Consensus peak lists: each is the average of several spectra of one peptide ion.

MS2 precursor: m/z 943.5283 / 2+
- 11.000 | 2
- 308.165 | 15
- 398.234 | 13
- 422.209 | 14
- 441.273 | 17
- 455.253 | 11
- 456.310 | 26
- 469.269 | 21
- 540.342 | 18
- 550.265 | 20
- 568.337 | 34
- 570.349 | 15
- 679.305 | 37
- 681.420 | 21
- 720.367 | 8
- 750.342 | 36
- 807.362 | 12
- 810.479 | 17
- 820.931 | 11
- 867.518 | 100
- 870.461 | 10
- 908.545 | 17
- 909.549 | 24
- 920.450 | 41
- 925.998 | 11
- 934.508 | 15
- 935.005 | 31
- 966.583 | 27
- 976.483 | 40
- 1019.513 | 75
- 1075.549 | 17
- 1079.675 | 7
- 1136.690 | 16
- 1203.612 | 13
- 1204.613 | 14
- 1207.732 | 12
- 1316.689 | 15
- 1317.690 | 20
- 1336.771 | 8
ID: GHLNQEAGLVPSLNPLVK
Confidence: confident, 99%
Competing matches: n/a
Mods: none | Matched intensity: 71% | Bonds covered: 13 of 17
Labelled peaks:
- b3, 308.17
- b4, 422.21
- y4, 456.31
- y10++, 540.34
- b5, 550.27
- y5, 570.35
- b6, 679.31
- b7, 750.34
- b8, 807.36
- b16++, 820.93
- y8, 867.52
- b17++, 870.46
- b9, 920.45
- prec-H2O++, 934.51
- prec-NH3++, 935.01
- y9, 966.58
- b10, 1019.51
- y10, 1079.68
- y11, 1136.69
- b12, 1203.61
- b12 13C, 1204.61
- y12, 1207.73
- b13, 1316.69
- b13 13C, 1317.69
- y13, 1336.77

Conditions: The sample was prepared from Zea mays. Fragmented by CID.